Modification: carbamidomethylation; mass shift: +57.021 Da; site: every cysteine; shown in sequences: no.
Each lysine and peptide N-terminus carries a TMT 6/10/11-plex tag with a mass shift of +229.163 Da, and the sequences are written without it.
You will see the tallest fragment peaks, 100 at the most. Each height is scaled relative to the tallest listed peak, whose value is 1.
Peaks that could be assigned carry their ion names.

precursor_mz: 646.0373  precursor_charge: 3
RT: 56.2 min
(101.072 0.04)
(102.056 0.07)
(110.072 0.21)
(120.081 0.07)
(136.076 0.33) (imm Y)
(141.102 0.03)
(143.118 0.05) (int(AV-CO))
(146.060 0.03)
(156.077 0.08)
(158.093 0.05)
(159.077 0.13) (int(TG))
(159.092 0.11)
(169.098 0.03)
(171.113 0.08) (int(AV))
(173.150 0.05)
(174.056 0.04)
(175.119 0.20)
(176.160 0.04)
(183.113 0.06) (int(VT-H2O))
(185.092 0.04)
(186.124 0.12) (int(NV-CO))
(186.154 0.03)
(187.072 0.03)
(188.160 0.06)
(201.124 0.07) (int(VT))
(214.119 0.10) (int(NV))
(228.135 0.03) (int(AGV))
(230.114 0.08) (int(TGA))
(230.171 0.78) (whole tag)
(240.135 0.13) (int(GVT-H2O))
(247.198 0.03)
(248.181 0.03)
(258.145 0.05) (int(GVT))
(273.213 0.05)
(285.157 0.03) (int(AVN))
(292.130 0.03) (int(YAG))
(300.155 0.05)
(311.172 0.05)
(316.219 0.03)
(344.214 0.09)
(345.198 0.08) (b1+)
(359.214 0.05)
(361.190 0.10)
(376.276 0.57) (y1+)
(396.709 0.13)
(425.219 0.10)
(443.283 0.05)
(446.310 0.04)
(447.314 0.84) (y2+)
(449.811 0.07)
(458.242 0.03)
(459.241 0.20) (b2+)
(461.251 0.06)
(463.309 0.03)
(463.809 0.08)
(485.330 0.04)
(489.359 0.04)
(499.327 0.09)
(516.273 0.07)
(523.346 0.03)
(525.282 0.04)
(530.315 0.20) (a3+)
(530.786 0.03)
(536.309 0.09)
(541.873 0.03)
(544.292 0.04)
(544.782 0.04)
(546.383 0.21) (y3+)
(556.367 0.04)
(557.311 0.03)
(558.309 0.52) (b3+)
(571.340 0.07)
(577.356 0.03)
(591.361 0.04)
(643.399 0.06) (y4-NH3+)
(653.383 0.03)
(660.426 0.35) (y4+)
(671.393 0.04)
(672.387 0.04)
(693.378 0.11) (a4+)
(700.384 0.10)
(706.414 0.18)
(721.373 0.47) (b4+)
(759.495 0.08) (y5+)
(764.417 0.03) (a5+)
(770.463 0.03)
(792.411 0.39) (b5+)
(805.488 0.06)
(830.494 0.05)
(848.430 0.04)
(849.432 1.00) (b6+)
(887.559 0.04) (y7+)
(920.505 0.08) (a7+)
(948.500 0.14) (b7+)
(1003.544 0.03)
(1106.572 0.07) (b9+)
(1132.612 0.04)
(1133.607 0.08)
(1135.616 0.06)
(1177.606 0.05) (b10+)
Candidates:
- DNVYAGVTGAVNVAK (prob. 99%)
Theoretical neutral mass: 1935.0831 Da
Bond coverage: 14 of 14
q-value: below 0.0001
Stretches of unproven order: none

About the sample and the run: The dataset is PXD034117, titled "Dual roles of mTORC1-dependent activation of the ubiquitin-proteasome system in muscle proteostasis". Source species: Mus musculus. Conditions of this sample: material: skeletal muscle. Enzyme used for proteolysis: trypsin. Data acquired on Q Exactive HF.